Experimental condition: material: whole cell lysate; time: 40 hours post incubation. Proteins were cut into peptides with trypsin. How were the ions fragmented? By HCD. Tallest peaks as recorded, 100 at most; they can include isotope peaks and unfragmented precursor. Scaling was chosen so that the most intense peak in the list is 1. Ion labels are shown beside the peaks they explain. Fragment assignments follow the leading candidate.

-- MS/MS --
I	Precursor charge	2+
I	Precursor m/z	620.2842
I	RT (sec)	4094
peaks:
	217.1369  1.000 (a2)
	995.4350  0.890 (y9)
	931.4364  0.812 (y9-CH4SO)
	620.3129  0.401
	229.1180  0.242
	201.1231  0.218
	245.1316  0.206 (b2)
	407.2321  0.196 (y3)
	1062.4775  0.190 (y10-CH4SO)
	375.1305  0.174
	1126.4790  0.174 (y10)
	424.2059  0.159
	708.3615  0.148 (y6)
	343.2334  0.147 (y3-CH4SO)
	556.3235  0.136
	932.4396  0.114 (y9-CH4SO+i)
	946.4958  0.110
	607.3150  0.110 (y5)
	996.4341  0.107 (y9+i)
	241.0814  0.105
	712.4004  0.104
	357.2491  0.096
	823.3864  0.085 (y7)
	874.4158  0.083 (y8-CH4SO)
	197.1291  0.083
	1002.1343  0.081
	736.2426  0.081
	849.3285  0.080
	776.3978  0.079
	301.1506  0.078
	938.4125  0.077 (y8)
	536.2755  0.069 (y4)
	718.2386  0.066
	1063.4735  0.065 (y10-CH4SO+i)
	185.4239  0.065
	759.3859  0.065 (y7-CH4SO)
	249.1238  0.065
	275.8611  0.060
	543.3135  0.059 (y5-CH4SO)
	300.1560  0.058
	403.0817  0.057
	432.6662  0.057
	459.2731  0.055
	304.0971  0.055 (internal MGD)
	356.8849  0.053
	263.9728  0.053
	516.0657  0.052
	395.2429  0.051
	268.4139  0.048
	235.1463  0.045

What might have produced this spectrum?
{"LMGDDTAEM(+15.99)IK": "99%"}

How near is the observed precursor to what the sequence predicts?
We calculate m/z 620.2834, so the error is +1.3 ppm.